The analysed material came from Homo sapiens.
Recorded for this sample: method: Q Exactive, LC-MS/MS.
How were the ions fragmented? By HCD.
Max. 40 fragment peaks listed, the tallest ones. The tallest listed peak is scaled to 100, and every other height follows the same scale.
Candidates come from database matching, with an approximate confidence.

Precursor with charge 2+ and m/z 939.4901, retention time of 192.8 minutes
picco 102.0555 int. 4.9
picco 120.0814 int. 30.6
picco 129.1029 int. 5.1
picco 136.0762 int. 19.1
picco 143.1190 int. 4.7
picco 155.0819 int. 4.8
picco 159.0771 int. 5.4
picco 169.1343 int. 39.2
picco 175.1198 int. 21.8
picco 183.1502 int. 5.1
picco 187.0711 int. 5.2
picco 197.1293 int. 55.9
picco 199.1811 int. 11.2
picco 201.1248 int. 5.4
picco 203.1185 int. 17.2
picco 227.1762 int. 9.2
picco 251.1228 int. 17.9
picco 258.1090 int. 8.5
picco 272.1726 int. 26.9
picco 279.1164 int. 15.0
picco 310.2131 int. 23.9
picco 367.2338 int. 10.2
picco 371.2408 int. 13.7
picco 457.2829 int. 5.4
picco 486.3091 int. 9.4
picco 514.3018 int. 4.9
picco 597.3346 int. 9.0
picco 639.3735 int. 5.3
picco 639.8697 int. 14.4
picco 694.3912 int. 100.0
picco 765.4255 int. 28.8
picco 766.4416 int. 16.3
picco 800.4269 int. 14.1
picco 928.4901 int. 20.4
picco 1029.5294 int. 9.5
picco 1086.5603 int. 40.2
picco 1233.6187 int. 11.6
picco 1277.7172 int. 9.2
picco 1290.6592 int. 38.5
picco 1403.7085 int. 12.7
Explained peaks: [(175.1198, "y(1)"), (272.1726, "y(2)"), (371.2408, "y(3)"), (597.3346, "y(5)"), (694.3912, "y(6)"), (765.4255, "y(7)"), (928.4901, "y(8)"), (1029.5294, "y(9)"), (1086.5603, "y(10)"), (1233.6187, "y(11)"), (1290.6592, "y(12)"), (1403.7085, "y(13)"), (800.4269, "y(15)²⁺"), (279.1164, "b(2)"), (251.1228, "a(2)"), (159.0771, "int GT"), (169.1343, "int PV-CO"), (197.1293, "int PV"), (310.2131, "int PVL"), (367.2338, "int PVLG"), (514.3018, "int PVLGF"), (102.0555, "immonium E"), (120.0814, "immonium F"), (136.0762, "immonium Y")]
Proposed sequence: FMPVLGFGTYAPPEVPR
Match confidence: secure
PTMs: none | Molecular formula: C90H132N20O22S | Error: +5.9 ppm | Bond coverage: 13 of 16 | Neutral mass: 1876.966 Da | Stretches of unproven order: F1-M2, P3-V4, P13-E14